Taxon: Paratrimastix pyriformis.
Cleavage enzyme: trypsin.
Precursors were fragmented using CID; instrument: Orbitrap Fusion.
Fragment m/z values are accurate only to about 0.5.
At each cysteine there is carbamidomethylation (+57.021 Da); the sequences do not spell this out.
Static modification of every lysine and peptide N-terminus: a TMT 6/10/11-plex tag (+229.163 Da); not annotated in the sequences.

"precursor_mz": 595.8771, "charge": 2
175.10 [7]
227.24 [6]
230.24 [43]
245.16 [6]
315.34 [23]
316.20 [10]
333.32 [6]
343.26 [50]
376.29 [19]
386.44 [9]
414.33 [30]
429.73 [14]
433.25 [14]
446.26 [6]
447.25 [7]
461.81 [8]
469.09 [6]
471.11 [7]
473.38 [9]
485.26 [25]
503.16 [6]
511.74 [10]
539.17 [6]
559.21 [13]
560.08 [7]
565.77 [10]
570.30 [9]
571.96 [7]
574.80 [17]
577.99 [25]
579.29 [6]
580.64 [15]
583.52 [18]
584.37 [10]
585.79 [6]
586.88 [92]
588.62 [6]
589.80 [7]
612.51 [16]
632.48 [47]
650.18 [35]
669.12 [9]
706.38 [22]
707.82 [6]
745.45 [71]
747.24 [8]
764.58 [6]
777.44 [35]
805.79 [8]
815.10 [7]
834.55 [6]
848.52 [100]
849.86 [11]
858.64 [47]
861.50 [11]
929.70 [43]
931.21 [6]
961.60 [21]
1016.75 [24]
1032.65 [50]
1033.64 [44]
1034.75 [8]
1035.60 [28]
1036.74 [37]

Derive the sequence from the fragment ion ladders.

The precursor ion (m/z 595.8771, charge 2+) has a neutral mass of 1189.740 Da.

y series, read from the C-terminus, starting from water plus a proton (19.018):
y1 175.10: +156.08 = R
y3 333.32: +158.22 = maybe A + S, or G + T; order not shown
y4 446.26: +112.94 = L/I
y5 559.21: +112.95 = L/I
y6 706.38: +147.17 = F
y7 777.44: +71.06 = A
y8 848.52: +71.08 = A
Last y ion to whole peptide (MH+): 342.23 = L/I with the terminal +229.16

b fragments, read from the N-terminus, starting with one proton (1.007):
b1 343.26: +342.25 = L/I with the terminal +229.16
b2 414.33: +71.07 = A
b3 485.26: +70.93 = A
b4 632.48: +147.22 = F
b5 745.45: +112.97 = L/I
b6 858.64: +113.19 = L/I
b7 929.70: +71.06 = A
b8 1016.75: +87.05 = S
Remaining mass between the last b ion and MH+ - H2O: 155.99 = R

The matched peptide is LAAFLLASR, calculated mass 1189.739 Da. Telling L from I takes more than these masses.

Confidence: 99%
Identified fragments: 175.10 y1, 245.16 y2-NH3, 315.34 a1, 333.32 y3, 343.26 b1, 386.44 a2, 414.33 b2, 446.26 y4, 485.26 b3, 559.21 y5, 586.88 parent-H2O^2, 632.48 b4, 706.38 y6, 745.45 b5, 777.44 y7, 848.52 y8, 858.64 b6, 929.70 b7, 1016.75 b8